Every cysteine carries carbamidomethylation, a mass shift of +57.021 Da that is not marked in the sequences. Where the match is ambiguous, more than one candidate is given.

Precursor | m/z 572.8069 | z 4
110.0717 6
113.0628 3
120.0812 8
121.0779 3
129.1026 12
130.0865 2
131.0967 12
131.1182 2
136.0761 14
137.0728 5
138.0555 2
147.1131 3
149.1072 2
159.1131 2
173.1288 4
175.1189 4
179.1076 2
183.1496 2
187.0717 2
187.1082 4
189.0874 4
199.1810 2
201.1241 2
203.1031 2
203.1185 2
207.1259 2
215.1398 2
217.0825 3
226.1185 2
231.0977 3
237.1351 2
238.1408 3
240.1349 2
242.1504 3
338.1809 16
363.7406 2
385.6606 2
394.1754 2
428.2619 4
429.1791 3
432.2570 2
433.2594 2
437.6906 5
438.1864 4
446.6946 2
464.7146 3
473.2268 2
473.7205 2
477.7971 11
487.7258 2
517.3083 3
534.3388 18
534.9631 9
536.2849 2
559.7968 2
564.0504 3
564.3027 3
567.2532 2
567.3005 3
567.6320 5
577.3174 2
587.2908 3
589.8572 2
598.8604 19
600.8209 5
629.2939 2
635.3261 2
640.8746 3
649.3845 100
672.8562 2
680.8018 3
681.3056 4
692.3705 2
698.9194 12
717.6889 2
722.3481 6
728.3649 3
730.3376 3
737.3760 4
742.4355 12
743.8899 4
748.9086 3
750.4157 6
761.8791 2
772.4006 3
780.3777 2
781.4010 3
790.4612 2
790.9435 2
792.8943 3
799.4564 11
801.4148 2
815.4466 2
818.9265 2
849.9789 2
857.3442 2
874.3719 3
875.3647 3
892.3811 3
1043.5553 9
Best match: QKDM(+15.99)ATNSVTELVEAVKRPR (prob. 99%)
PTMs: oxidation on M4
Chemical formula: C95H166N30O33S
Calculated mass: 2287.1954 Da
Error: +1.3 ppm
From protein: Phototropin-1 (PHOT1, O48963)
Protein's organism: Arabidopsis thaliana
Annotated peaks:
b2-H2O++	120.08
internal-SV-CO	159.11
internal-VT-CO	173.13
y1	175.12
internal-SV	187.11
internal-VT	201.12
internal-TE-CO	203.10
internal-TE	231.10
b2-NH3	240.13
y6++	363.74
b7-H2O++	394.18
y11+++	433.26
b8-H2O++	437.69
b8-NH3++	438.19
b8++	446.69
y8++	477.80
y9++	534.34
y10-H2O++	589.86
y10++	598.86
y11-NH3++	640.87
y11++	649.38
y12++	698.92
y13++	742.44
y14-NH3++	790.94
y14++	799.46
y15++	849.98
b8-H2O	874.37
b8-NH3	875.36
b8	892.38

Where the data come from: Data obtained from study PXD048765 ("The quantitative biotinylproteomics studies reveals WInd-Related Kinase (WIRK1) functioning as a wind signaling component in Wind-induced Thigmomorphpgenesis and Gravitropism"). The sample under study is from Arabidopsis thaliana. Recorded for this sample: material: aerial parts; treatment: wind 4 m/s for 5 min; genotype: MKK2-TurboID transgenic. Measured on Orbitrap Fusion Lumos.